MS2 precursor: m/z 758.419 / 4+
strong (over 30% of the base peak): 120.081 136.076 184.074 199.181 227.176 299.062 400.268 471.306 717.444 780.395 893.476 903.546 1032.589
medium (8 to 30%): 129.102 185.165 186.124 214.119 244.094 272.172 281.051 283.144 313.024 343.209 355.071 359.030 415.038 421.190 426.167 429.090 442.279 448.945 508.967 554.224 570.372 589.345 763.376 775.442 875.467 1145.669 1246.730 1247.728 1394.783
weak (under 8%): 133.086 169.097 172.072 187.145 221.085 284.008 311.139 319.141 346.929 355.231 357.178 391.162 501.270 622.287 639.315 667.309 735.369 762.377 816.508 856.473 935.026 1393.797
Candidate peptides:
- IIYFDQILVNVGNFFTLESVFVAPRK via the M+1 peak: fairly confident
Mods: none
Chemical formula: C146H221N33O37
Theoretical neutral mass: 3028.6426 Da
Intensity explained: 65%
Protein's organism: Homo sapiens
Measured neutral mass: 3029.647 Da (M+1 peak)
Annotation:
120.081 → immonium F
129.102 → y1-H2O
136.076 → immonium Y
169.097 → int(AP)
172.072 → int(GN)
186.124 → int(VN-CO)
199.181 → a2
214.119 → int(VN)
227.176 → b2
244.094 → int(DQ)
283.144 → int(YF-CO)
311.139 → int(YF)
319.141 → int(GNF)
357.178 → int(DQI)
391.162 → int(FDQ)
400.268 → y3
426.167 → int(YFD)
471.306 → y4
554.224 → int(YFDQ)
570.372 → y5
717.444 → y6
762.377 → b6-H2O
763.376 → b6-NH3
780.395 → b6
816.508 → y7
856.473 → y15 2+
875.467 → b7-H2O
893.476 → b7
903.546 → y8
1032.589 → y9
1145.669 → y10
1246.730 → y11
1247.728 → y11 isotope
1393.797 → y12

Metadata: Taxonomy: Homo sapiens. Proteolytic enzyme: trypsin. The technique used to fragment the peptides was HCD.